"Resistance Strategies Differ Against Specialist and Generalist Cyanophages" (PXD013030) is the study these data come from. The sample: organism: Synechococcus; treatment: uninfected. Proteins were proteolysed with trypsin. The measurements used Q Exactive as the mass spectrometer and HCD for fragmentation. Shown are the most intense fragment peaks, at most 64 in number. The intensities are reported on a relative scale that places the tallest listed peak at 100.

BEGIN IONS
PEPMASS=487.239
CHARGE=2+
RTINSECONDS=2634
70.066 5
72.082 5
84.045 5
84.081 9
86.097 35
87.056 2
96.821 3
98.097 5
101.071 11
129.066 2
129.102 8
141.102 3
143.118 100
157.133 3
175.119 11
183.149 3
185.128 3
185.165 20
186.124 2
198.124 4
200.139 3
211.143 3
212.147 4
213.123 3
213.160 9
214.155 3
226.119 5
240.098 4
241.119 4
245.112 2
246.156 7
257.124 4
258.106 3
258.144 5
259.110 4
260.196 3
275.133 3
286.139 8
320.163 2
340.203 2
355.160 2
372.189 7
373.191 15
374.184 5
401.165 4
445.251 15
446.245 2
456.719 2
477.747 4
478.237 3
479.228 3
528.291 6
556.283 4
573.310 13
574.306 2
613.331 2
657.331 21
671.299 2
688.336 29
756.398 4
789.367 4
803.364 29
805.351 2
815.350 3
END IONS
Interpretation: [+57.0215]-LDDQAQAR
Confidence in the match: high, 85%
Elemental formula: C38H64N14O16
Theoretical neutral mass: 972.4625 Da
Share of listed intensity explained: 56%
Bond coverage: 6 of 7
Precursor neutral mass: 972.463 Da
Residues whose order the peaks leave open: A5-Q6
Matched peaks:
- immonium Q-NH3, 84.045
- immonium L/I, 86.097
- immonium Q, 101.071
- a1, 143.118
- y1, 175.119
- y2, 246.156
- a2, 258.144
- b2, 286.139
- b3, 401.165
- y4, 445.251
- precursor-H2O++, 478.237
- y5-NH3, 556.283
- y5, 573.310
- y6, 688.336
- y7, 803.364